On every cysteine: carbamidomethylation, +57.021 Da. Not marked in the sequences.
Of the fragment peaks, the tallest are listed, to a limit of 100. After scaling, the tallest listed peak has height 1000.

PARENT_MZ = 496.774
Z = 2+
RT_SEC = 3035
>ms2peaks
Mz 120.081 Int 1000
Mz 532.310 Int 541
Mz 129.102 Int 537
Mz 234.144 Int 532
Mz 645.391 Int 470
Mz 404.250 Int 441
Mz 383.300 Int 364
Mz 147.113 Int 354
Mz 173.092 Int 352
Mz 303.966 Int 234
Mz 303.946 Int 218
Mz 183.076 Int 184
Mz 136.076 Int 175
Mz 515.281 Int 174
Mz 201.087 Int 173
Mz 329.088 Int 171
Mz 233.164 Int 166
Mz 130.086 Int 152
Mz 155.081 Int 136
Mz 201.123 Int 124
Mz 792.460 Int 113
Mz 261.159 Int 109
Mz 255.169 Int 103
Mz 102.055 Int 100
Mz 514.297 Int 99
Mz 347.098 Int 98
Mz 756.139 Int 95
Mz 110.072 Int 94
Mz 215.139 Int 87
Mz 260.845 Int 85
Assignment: EAFIQAVSK
How sure: confident, 99%
PTMs: none; Molecular formula: C45H73N11O14; Calculated mass: 991.5338 Da; Bonds covered: 6 of 8; Organism: Mus musculus
Labelled peaks: a1+ = 102.055, F immonium = 120.081, y1-H2O+ = 129.102, y1-NH3+ = 130.086, y1+ = 147.113, a2+ = 173.092, b2-H2O+ = 183.076, b2+ = 201.087, internal FI-CO = 233.164, y2+ = 234.144, internal FI = 261.159, y4+ = 404.250, y5-H2O+ = 514.297, y5-NH3+ = 515.281, y5+ = 532.310, y6+ = 645.391, y7+ = 792.460

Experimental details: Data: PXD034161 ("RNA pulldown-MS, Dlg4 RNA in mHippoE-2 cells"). Taxon: Mus musculus. Sample conditions: strain: mHippoE-2; material: hippocampal cell line lysate; extract: RNA pulldown, streptavidin-agarose, biotin elution. The digestion used trypsin. The peptides were measured on Q Exactive HF.